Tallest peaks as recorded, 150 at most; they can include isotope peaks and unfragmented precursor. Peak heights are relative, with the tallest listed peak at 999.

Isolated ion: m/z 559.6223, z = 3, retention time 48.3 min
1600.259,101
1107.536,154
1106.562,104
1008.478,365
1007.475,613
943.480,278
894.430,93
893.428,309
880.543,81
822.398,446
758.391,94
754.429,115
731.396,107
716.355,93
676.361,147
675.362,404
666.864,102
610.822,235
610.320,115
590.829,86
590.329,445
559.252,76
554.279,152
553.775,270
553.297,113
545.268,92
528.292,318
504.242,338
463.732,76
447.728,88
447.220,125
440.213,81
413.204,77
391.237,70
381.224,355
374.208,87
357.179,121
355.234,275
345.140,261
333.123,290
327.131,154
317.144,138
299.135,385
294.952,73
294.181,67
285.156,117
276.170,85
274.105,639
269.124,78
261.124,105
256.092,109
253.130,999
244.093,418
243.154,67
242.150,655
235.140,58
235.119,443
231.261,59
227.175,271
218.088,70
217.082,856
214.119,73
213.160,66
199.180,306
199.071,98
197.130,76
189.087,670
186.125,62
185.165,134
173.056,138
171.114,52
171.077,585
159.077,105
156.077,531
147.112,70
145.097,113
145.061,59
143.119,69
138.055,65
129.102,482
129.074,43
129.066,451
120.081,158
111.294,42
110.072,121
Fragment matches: 110.072 imm(H), 120.081 imm(F), 129.066 int(GA), 145.061 int(DG-CO), 156.077 y1, 173.056 int(DG), 185.165 int(LV-CO), 186.125 int(VN-CO), 189.087 a2, 199.071 b2-H2O, 199.180 int(LL-CO), 213.160 int(LV), 214.119 int(VN), 217.082 b2, 227.175 int(LL), 235.119 y2-H2O, 242.150 int(GAL), 243.154 int(GAL) M+1, 244.093 int(DGA), 253.130 y2, 256.092 b3-H2O, 274.105 b3, 276.170 int(FK), 285.156 int(VNA), 317.144 a4, 327.131 b4-H2O, 333.123 int(NAM[Oxidation]), 345.140 b4, 355.234 int(GALL), 357.179 int(DGAL), 381.224 y3, 440.213 b5-H2O, 447.220 y7^2+, 504.242 y8^2+, 528.292 y4, 545.268 y9-NH3^2+, 553.297 b6-H2O, 553.775 y9^2+, 554.279 y9^2+ M+1, 610.320 y10^2+, 666.864 y11^2+, 675.362 y5, 676.361 y5 M+1, 822.398 y6, 893.428 y7, 894.430 y7 M+1, 943.480 y8-CH4SO, 1007.475 y8, 1008.478 y8 M+1
Possible identities: {"TDGALLVNAM[Oxidation]FFKPH": "very high"}
Chemical formula: C77H117N19O21S
Calculated monoisotopic mass: 1675.8392 Da
Precursor error: +3.5 ppm
Protein: Serpin H1 (SERPINH1, P50454)
Residues: 195-209
Organism: Homo sapiens
Neutral mass: 1675.845 Da
Order not shown by the fragments: T1-D2

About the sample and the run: Sample organism: Homo sapiens. The fragments were produced by HCD.